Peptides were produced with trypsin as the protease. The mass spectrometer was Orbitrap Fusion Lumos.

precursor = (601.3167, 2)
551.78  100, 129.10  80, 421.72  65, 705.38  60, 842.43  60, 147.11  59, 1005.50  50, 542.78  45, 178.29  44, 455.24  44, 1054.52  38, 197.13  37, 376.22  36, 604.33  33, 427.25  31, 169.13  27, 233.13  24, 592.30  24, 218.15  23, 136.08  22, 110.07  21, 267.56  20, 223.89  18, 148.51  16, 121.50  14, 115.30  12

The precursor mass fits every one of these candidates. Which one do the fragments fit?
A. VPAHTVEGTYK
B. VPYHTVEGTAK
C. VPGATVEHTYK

The answer is B, VPYHTVEGTAK. Match counts for b and y ions: 4 for A, 10 for B and 4 for C.

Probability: 99%
Interpreted peaks: 551.78 is y(10) 2+, 129.10 is y(1)-H2O, 421.72 is y(8) 2+, 705.38 is y(7), 842.43 is y(8), 147.11 is y(1), 1005.50 is y(9), 542.78 is y(10)-H2O 2+, 197.13 is b(2), 376.22 is y(4), 604.33 is y(6), 169.13 is a(2), 592.30 is precursor-H2O 2+, 218.15 is y(2), 136.08 is imm(Y), 110.07 is imm(H)